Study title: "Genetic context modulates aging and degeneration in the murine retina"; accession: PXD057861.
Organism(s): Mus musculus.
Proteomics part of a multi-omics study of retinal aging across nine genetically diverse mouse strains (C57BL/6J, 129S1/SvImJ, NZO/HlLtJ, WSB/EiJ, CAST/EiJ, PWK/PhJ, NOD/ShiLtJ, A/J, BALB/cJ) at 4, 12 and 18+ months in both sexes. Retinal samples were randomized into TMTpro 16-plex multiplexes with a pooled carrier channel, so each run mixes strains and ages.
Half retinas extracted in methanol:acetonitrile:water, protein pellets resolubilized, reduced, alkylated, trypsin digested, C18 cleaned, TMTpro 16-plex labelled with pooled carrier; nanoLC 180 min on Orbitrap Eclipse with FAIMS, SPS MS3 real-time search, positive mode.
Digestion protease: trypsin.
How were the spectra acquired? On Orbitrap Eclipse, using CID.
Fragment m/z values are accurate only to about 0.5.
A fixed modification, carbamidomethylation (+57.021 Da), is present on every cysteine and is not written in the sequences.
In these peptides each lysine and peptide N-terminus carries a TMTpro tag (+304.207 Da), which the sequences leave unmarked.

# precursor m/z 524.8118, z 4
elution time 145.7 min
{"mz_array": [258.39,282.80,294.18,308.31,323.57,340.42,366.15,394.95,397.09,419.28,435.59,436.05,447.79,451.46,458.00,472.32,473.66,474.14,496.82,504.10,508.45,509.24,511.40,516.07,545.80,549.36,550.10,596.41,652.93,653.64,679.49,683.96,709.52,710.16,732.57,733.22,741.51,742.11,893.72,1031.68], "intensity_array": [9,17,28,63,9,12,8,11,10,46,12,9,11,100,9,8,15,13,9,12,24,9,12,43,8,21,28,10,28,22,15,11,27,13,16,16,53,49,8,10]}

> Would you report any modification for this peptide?
No, nothing to report.

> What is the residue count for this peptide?
The peptide is 13 residues long.

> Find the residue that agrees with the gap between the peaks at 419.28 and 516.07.
The gap amounts to 96.79; the matching residue is proline (P) at residue mass 97.05.

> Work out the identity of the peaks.
451.46: y1; 282.80: y2++; 679.49: y3; 340.42: y3++; 397.09: y4++; 545.80: y7++; 683.96: y9++; 741.51: y10++; 419.28: b1; 516.07: b2; 308.31: b3++; 893.72: b5; 504.10: b6++; 596.41: b8++; 652.93: b9++; 709.52: b10++; 732.57: y10-H2O++

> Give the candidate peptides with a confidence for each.
NPVDYIQGLLDLK, probability 0.99

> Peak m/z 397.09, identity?
What appears at m/z 397.09 is y4++, namely the last 4 residues (LDLK), charge 2+.

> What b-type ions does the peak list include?
b1, b2, b3, b5, b6, b8, b9 and b10.

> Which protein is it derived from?
Cullin-3 (Cul3, Q9JLV5), residues 337 to 349; it is shared, with other genes numbering 1.